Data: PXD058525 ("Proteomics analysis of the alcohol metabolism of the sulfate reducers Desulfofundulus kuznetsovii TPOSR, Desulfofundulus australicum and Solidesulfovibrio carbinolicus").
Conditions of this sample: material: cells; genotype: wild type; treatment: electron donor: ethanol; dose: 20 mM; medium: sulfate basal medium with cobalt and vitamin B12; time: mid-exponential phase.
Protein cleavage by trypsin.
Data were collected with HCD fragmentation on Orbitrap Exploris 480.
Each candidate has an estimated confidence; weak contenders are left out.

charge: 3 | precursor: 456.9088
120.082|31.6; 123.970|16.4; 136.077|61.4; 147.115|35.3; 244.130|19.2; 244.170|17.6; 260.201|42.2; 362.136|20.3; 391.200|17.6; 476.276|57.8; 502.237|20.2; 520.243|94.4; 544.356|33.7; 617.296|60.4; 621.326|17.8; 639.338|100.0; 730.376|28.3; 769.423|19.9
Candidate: KDFEPLYSELK
Assignment confidence: 99%
Not ruled out: n/a
Mods: none
Precursor mass error: +5.3 ppm
Explained intensity: 84%
Backbone bonds with an ion: 8 of 10
Protein match: YfdX protein (C3Y92_06060, A0A4P6HNT1)
Position in protein: 258-268
Annotation:
  120.082 Imm-F
  136.077 Imm-Y
  147.115 y1+
  244.130 b2+
  260.201 y2+
  391.200 b3+
  476.276 y4+
  502.237 b4-H2O+
  520.243 b4+
  617.296 b5+
  621.326 y5-H2O+
  639.338 y5+
  730.376 b6+